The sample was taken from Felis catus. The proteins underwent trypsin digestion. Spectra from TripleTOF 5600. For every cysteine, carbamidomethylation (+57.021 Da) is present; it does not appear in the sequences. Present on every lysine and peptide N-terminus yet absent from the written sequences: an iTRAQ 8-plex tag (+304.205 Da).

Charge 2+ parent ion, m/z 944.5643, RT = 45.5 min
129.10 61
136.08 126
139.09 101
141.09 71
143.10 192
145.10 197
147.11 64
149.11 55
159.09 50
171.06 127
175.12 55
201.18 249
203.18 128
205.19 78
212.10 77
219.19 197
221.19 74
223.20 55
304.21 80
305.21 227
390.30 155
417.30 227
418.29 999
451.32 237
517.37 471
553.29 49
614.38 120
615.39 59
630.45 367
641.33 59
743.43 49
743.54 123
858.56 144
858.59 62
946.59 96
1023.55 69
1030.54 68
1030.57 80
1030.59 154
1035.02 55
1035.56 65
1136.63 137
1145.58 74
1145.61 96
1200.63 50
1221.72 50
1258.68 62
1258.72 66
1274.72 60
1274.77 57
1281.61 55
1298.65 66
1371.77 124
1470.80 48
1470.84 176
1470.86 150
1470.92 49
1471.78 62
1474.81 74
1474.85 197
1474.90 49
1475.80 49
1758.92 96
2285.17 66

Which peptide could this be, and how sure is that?
IVLLDSSLEYK
Est. probability: 99%

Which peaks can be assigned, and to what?
136.08 Y immonium, 390.30 a1, 418.29 b1, 451.32 y1, 517.37 b2, 614.38 y2, 630.45 b3, 743.43 y3, 743.54 b4, 858.56 b5, 1030.57 y6, 1145.61 y7, 1258.68 y8, 1274.77 b9, 1371.77 y9, 1470.84 y10

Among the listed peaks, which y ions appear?
y1, y2, y3, y6, y7, y8, y9 and y10.

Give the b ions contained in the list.
b1, b2, b3, b4, b5 and b9.